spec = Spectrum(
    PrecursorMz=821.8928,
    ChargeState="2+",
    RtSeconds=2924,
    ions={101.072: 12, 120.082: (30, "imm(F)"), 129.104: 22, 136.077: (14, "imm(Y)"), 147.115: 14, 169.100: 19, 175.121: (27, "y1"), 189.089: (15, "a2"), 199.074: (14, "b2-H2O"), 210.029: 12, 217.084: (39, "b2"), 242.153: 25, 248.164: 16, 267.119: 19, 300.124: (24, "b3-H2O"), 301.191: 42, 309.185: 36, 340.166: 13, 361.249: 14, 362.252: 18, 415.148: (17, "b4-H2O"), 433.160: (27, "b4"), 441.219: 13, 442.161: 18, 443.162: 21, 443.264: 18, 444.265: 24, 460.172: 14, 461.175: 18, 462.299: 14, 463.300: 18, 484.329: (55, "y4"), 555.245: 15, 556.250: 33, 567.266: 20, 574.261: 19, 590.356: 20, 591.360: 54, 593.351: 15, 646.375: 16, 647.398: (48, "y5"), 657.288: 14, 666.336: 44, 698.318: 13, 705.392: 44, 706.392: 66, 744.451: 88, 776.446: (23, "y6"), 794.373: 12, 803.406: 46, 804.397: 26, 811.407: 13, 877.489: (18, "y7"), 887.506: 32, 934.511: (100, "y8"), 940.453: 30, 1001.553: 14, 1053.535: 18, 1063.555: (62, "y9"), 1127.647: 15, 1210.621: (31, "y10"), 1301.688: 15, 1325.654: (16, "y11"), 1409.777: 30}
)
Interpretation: DTTDFEGTEYPVIR (99%)
Error: +11.4 ppm
Intensity explained: 33%
Backbone bonds with an ion: 10 of 13
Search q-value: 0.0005
Measured neutral mass: 1641.771 Da
Specificity: one end was not made by the enzyme
Residues whose order the peaks leave open: D1-T2, P11-I13

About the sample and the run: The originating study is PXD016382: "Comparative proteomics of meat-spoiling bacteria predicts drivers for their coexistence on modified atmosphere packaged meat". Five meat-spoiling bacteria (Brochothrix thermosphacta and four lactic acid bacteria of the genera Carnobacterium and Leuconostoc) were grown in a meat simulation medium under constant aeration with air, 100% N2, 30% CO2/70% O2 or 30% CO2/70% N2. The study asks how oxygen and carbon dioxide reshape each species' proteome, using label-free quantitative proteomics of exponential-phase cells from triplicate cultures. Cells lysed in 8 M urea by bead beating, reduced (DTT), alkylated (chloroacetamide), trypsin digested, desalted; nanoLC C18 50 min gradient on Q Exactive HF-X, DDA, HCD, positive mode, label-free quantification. Digestion: trypsin. Mass spectrometer: Q Exactive HF-X. Fragmentation method: HCD.